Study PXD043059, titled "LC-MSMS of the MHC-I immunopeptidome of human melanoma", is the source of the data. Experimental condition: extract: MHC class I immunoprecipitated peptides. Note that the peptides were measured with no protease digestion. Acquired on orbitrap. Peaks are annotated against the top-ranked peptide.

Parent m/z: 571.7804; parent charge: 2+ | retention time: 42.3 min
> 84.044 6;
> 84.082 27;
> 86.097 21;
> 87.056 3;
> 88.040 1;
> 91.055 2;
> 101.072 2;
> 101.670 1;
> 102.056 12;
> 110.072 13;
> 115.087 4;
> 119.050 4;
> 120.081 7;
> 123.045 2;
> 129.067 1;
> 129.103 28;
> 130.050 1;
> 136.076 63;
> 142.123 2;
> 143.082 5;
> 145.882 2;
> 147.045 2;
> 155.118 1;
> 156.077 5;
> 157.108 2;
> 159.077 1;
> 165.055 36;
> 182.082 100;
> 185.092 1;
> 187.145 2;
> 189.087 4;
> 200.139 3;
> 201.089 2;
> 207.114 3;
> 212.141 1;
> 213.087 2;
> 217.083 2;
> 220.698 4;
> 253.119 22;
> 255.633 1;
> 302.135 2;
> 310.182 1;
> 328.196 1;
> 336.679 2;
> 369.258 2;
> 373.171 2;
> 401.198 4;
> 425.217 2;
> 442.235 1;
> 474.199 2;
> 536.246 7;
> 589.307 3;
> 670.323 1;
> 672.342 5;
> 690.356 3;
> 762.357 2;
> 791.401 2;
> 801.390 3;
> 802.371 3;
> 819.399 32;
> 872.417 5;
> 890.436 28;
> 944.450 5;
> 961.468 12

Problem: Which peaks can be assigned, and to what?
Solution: 84.044 -> imm(E-H2O), 84.082 -> imm(K-NH3), 87.056 -> imm(N), 101.072 -> imm(Q), 102.056 -> imm(E), 115.087 -> int(AA-CO), 120.081 -> imm(F), 136.076 -> imm(Y), 143.082 -> int(AA), 182.082 -> y1, 200.139 -> b2, 201.089 -> int(EA), 253.119 -> y2, 302.135 -> int(TEA), 310.182 -> b3-H2O, 328.196 -> b3, 336.679 -> b6-H2O(2+), 373.171 -> int(TEAA), 401.198 -> b7-H2O(2+), 425.217 -> b4-NH3, 442.235 -> b4, 589.307 -> b5, 672.342 -> b6-H2O, 690.356 -> b6, 791.401 -> a7, 801.390 -> b7-H2O, 802.371 -> b7-NH3, 819.399 -> b7, 872.417 -> b8-H2O, 890.436 -> b8, 944.450 -> b9-NH3, 961.468 -> b9

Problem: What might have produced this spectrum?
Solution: KAQNFTEAAY
Confidence: firm, 99%

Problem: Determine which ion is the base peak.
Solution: m/z: 182.082 | Ion: y1 | Description: the last residue (Y), charge 1+

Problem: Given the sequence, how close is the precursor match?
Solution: The calculated value is m/z 571.7775, and the resulting error is +5.1 ppm.

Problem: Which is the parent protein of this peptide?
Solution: Dedicator of cytokinesis protein 4 (DOCK4, Q8N1I0), residues 1212 to 1221.

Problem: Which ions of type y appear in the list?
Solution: y1 and y2.